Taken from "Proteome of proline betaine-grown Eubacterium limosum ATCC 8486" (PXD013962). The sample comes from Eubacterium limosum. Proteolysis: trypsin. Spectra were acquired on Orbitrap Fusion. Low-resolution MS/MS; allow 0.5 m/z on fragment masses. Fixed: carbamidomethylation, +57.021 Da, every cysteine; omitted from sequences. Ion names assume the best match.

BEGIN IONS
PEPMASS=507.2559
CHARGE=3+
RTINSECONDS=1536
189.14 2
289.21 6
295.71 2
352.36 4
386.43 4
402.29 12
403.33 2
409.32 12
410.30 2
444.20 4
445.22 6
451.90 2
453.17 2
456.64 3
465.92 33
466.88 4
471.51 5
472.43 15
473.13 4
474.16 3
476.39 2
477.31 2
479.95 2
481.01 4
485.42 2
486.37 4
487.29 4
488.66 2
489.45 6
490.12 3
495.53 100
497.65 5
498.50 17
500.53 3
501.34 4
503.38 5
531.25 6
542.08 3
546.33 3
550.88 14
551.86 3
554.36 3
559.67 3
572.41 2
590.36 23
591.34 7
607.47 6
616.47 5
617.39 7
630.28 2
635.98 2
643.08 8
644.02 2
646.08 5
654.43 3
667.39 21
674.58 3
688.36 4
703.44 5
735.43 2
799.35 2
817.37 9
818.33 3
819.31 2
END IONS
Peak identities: 289.21 y2, 402.29 y3, 503.38 y4, 590.36 y5, 703.44 y6, 495.53 y10²⁺, 531.25 b5, 817.37 b9, 409.32 b9²⁺, 465.92 b10²⁺, 550.88 b12-H2O²⁺, 403.33 y3+i, 591.34 y5+i, 818.33 b9+i
Best match: ACDALGTGAISTINR
Estimated probability: 0.99
Runners-up: none close
Modifications: only the fixed ones
Elemental formula: C61H106N20O23S
Monoisotopic mass: 1518.7460 Da
Error: -0.1 ppm
Intensity explained: 52%
Bond coverage: 6 of 14
Measured neutral mass: 1518.746 Da
Residues whose order the peaks leave open: A1-L5, G6-A9, N14-R15